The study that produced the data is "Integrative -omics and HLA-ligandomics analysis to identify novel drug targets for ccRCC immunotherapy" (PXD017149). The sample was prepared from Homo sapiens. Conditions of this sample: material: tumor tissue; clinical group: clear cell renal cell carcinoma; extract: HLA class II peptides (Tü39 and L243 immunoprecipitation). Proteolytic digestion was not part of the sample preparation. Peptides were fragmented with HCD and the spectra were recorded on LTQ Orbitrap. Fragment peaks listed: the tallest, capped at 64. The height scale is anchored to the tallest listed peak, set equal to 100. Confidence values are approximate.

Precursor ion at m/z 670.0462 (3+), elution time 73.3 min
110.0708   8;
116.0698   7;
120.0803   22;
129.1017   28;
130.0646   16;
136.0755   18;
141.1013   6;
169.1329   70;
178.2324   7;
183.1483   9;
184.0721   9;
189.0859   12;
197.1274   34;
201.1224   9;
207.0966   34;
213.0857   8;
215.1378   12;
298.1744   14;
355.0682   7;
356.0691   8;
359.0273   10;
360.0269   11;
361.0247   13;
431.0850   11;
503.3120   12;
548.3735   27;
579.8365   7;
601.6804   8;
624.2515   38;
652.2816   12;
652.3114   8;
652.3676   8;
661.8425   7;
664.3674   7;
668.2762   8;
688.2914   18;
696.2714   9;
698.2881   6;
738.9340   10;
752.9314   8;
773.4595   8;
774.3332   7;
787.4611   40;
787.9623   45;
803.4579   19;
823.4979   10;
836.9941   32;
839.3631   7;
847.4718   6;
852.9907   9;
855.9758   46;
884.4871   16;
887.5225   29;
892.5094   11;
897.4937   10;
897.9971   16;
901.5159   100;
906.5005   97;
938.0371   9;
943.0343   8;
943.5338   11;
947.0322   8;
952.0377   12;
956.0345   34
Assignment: PVTPPRLVAPRFLEVETS
P(correct): 0.90
Competing matches: -
Chemical formula: C92H150N24O26
Monoisotopic mass: 2007.1153 Da
Matched intensity: 57%
Backbone bonds with an ion: 7 of 17
Residues the ladder does not order: P4-E14
Fragment matches:
110.0708   8 ?;
116.0698   7 ?;
120.0803   22 immonium F;
129.1017   28 ?;
130.0646   16 ?;
136.0755   18 ?;
141.1013   6 ?;
169.1329   70 a2;
178.2324   7 ?;
183.1483   9 ?;
184.0721   9 ?;
189.0859   12 y2-H2O;
197.1274   34 b2;
201.1224   9 int VT;
207.0966   34 y2;
213.0857   8 ?;
215.1378   12 ?;
298.1744   14 b3;
355.0682   7 ?;
356.0691   8 ?;
359.0273   10 ?;
360.0269   11 ?;
361.0247   13 ?;
431.0850   11 ?;
503.3120   12 ?;
548.3735   27 ?;
579.8365   7 ?;
601.6804   8 ?;
624.2515   38 ?;
652.2816   12 ?;
652.3114   8 ?;
652.3676   8 ?;
661.8425   7 ?;
664.3674   7 p-NH3+++;
668.2762   8 ?;
688.2914   18 ?;
696.2714   9 ?;
698.2881   6 ?;
738.9340   10 ?;
752.9314   8 ?;
773.4595   8 ?;
774.3332   7 ?;
787.4611   40 b14++;
787.9623   45 b14++ M+1;
803.4579   19 ?;
823.4979   10 ?;
836.9941   32 b15++;
839.3631   7 ?;
847.4718   6 ?;
852.9907   9 ?;
855.9758   46 y15++;
884.4871   16 ?;
887.5225   29 ?;
892.5094   11 b16-H2O++;
897.4937   10 y16-H2O++;
897.9971   16 y16-H2O++ M+1;
901.5159   100 b16++;
906.5005   97 y16++;
938.0371   9 ?;
943.0343   8 b17-H2O++;
943.5338   11 b17-NH3++;
947.0322   8 y17-H2O++;
952.0377   12 b17++;
956.0345   34 y17++